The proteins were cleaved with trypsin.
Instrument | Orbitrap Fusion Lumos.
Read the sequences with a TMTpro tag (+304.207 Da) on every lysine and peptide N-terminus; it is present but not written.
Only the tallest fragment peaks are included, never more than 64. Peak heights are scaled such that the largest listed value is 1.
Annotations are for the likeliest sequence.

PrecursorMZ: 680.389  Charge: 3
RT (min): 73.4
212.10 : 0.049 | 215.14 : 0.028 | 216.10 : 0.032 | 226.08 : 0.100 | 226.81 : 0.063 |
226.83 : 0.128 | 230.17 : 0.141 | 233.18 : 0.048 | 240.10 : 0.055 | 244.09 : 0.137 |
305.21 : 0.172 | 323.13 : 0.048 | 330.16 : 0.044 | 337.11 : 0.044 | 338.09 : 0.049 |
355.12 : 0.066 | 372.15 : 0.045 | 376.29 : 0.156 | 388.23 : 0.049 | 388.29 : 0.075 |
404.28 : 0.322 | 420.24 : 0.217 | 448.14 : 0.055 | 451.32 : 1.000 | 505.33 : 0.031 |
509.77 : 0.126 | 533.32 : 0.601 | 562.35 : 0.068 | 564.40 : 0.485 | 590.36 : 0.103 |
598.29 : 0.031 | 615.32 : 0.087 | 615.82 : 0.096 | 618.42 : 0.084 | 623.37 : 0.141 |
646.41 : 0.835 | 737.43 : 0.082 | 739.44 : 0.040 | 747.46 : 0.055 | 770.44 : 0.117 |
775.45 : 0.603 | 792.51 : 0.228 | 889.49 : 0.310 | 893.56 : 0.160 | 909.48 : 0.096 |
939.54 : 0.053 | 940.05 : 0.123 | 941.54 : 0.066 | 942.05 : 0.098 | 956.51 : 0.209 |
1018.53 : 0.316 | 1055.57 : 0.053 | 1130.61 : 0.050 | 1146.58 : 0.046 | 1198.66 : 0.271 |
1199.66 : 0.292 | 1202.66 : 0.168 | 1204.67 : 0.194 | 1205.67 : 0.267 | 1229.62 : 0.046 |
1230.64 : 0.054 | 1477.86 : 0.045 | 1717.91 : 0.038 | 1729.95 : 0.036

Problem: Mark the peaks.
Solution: internal TL at 215.14, internal EN-CO at 216.10, internal EN-H2O at 226.08, internal EN at 244.09, intact tag at 305.21, internal TLD at 330.16, internal NEQ at 372.15, b1+ at 420.24, y1+ at 451.32, a2+ at 505.33, b2+ at 533.32, y2+ at 564.40, a3+ at 618.42, b3+ at 646.41, a4+ at 747.46, b4+ at 775.45, y4+ at 792.51, b5+ at 889.49, y5+ at 893.56, b6+ at 1018.53, b7+ at 1146.58

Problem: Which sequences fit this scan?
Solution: {"DLIENEQTLDLK": 0.99}

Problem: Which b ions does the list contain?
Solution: b1, b2, b3, b4, b5, b6 and b7.

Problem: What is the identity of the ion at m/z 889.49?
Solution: The annotation at m/z 889.49 is b5+, which stands for the first 5 residues (DLIEN), charge 1+.